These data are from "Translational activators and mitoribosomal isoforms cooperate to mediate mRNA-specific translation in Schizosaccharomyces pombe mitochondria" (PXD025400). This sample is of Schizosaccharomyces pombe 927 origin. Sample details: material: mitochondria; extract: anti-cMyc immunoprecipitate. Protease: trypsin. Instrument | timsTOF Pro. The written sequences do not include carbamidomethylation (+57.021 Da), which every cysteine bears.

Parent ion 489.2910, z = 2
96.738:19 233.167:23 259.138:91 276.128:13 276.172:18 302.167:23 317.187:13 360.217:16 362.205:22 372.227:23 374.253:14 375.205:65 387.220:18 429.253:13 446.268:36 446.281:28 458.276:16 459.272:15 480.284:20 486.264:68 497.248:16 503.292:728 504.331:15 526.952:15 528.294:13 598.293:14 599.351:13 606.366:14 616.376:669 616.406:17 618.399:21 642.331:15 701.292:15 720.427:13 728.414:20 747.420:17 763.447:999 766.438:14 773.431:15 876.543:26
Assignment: TLFLGGITR
Estimated probability: 99%
Runners-up: none in contention
Formula: C45H76N12O12
Calculated mass: 976.5706 Da
Backbone bonds with an ion: 5 of 8
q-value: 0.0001
Species: Schizosaccharomyces pombe
Neutral mass: 976.567 Da
Ion assignments: 446.27 [y4]; 503.29 [y5]; 616.38 [y6]; 763.45 [y7]; 876.54 [y8]; 362.21 [b3]; 259.14 [y2-NH3]; 372.23 [y3-NH3]; 429.25 [y4-NH3]; 486.26 [y5-NH3]; 599.35 [y6-NH3]; 480.28 [precursor-H2O²⁺]